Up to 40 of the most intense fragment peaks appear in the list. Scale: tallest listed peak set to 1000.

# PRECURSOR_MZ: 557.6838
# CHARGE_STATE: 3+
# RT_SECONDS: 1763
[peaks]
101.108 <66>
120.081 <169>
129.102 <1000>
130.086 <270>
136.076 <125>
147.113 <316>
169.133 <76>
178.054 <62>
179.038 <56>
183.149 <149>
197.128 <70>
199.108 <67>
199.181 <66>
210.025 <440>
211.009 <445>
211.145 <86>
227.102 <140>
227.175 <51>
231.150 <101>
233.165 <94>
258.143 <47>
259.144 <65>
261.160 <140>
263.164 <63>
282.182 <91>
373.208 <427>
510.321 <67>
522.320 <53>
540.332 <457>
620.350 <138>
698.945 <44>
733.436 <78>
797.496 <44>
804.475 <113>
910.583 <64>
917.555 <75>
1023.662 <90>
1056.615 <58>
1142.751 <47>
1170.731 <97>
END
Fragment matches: y1 +K (147.113); y3 +PE (373.208); y9 (1056.615); y1-H2O (129.102); y1-NH3 (130.086); y2-H2O (258.143); b2-NH3 (259.144); a1 (101.108); imm. F (120.081)
Proposed sequence: KFLLLGLRPFIPEK
Match confidence: weak
Precursor neutral mass: 1670.030 Da

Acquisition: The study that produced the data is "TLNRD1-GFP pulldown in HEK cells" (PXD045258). The sample derives from Homo sapiens. Recorded for this sample: strain: HEK293T; material: cell lysate; genotype: transient expression of GFP-TLNRD1; treatment: GFP-TLNRD1 bait; medium: DMEM with 10% fetal bovine serum; extract: GFP-Trap pulldown. Peptides were generated by digestion with trypsin. MS instrument: Orbitrap Fusion Lumos | fragmentation: HCD.